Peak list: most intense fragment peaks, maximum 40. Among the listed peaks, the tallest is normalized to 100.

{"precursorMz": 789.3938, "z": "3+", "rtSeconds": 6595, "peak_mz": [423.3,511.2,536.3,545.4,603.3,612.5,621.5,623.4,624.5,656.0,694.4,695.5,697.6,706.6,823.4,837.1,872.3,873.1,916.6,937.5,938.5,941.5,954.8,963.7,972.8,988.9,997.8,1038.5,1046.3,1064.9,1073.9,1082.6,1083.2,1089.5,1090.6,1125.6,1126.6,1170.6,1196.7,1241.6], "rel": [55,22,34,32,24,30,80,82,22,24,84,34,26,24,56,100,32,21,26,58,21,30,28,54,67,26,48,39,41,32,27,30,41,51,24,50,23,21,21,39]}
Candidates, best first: {"AMGLDDKPITQASTNEASIFTR": "99%"}
PTMs: none
Formula: C100H164N28O36S
Monoisotopic mass: 2365.1584 Da
Matched intensity: 72%
Cleavages seen: 14 of 21
Protein match: Succinyl-diaminopimelate desuccinylase (B9G79_17645, A0A1Z3NCR9)
Residues: 382-403
Ion assignments: 837.1 = b16(2+) | 694.4 = y6 | 623.4 = y5 | 621.5 = b12(2+) | 972.8 = b19(2+) | 937.5 = y8 | 823.4 = y7 | 423.3 = y3 | 1125.6 = y10 | 997.8 = y18(2+) | 1046.3 = b20(2+) | 1038.5 = y9 | 1241.6 = b12 | 536.3 = y4 | 695.5 = y6+i | 872.3 = b17(2+) | 1082.6 = y20(2+) | 941.5 = b9 | 706.6 = b14-18(2+) | 656.0 = b13-18(2+) | 603.3 = b6 | 1126.6 = y10+i | 624.5 = y5+i | 938.5 = y8+i | 1196.7 = y11 | 1170.6 = b11

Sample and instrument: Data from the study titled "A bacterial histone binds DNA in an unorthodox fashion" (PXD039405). Sample details: organism: Bdellovibrio bacteriovorus; material: cells; extract: sucrose gradient top fraction (soluble cytosolic proteins); method: LTQ Orbitrap Velos, CID, 120 min stepped gradient. Proteolytic enzyme: trypsin. Spectra were acquired by CID fragmentation. Fragment m/z values are accurate only to about 0.5.